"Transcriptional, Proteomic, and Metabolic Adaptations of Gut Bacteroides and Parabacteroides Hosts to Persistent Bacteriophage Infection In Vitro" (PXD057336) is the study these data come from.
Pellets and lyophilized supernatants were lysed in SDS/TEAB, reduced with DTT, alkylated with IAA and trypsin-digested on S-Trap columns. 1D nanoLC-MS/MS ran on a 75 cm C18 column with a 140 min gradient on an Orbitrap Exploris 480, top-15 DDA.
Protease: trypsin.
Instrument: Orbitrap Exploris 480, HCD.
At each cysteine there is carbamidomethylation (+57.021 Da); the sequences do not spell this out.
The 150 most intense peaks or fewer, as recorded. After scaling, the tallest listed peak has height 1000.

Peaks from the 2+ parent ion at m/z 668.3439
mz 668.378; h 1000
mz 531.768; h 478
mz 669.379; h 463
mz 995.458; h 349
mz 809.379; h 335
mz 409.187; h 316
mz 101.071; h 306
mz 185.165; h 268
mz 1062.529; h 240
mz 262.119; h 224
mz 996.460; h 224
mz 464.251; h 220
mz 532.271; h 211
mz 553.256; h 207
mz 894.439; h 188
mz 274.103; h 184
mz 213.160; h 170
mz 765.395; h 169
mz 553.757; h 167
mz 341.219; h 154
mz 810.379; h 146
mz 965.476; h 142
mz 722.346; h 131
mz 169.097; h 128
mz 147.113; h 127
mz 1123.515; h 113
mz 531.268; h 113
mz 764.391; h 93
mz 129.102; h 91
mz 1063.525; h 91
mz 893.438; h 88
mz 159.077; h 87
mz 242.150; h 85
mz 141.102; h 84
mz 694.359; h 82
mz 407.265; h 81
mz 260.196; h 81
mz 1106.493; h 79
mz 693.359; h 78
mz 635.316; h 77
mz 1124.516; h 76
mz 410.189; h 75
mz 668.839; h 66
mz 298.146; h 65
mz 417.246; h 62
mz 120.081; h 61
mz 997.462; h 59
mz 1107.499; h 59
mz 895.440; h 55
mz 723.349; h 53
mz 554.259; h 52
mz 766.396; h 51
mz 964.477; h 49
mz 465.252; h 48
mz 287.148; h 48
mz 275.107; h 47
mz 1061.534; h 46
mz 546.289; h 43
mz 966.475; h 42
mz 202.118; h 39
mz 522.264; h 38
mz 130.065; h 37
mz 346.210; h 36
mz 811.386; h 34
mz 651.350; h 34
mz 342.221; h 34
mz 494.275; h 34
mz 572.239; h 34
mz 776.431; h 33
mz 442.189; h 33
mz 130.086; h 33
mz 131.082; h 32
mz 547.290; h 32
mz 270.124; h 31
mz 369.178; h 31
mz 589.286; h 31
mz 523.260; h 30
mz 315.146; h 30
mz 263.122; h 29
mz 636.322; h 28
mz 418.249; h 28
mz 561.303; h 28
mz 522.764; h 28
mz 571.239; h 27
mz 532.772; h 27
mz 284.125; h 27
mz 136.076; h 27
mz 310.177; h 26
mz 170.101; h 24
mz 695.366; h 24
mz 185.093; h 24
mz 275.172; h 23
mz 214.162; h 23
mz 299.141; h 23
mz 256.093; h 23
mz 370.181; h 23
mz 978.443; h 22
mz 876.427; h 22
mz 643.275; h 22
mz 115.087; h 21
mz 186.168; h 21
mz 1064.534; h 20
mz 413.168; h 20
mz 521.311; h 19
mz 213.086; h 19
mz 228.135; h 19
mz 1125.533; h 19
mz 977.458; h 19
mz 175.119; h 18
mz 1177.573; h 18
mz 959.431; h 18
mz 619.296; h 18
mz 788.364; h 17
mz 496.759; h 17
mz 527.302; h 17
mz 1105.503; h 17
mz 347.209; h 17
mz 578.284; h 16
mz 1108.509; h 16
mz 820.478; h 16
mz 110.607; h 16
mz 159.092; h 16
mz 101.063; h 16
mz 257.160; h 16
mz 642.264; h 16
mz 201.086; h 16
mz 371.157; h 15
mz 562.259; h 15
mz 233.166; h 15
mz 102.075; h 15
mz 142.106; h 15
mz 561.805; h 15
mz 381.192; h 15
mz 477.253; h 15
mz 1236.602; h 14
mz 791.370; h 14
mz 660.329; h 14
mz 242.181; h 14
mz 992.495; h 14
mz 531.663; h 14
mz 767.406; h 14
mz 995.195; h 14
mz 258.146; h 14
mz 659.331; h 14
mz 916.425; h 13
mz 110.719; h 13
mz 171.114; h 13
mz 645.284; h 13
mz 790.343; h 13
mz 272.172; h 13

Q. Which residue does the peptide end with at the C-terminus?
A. Lysine (K).

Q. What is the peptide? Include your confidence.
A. VLQWSSGNPGYK
Assignment confidence: fairly confident, 90%
Other possibilities: none

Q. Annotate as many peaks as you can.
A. 101.07 -> immonium Q, 102.08 -> immonium Q isotope, 129.10 -> y1-H2O, 130.09 -> y1-NH3, 136.08 -> immonium Y, 147.11 -> y1, 159.09 -> immonium W, 185.17 -> a2, 186.17 -> a2 isotope, 213.16 -> b2, 214.16 -> b2 isotope, 310.18 -> y2, 341.22 -> b3, 342.22 -> b3 isotope, 464.25 -> y4, 465.25 -> y4 isotope, 527.30 -> b4, 553.26 -> y10-H2O 2+, 553.76 -> y10-H2O 2+ isotope, 554.26 -> y10-H2O 2+ 2nd isotope, 562.26 -> y10 2+, 635.32 -> y6, 636.32 -> y6 isotope, 659.33 -> parent-H2O 2+, 722.35 -> y7, 723.35 -> y7 isotope, 791.37 -> y8-H2O, 809.38 -> y8, 810.38 -> y8 isotope, 811.39 -> y8 2nd isotope, 995.46 -> y9, 996.46 -> y9 isotope, 997.46 -> y9 2nd isotope, 1105.50 -> y10-H2O, 1106.49 -> y10-NH3, 1107.50 -> y10-NH3 isotope, 1108.51 -> y10-NH3 2nd isotope, 1123.52 -> y10, 1124.52 -> y10 isotope, 1236.60 -> y11
Probably co-isolated: TGDPAEAFEAAQK [z=2] - 159.08 -> b2, 274.10 -> b3, 275.17 -> y2, 346.21 -> y3, 371.16 -> b4, 417.25 -> y4, 546.29 -> y5, 571.24 -> b6, 693.36 -> y6, 764.39 -> y7, 893.44 -> y8, 964.48 -> y9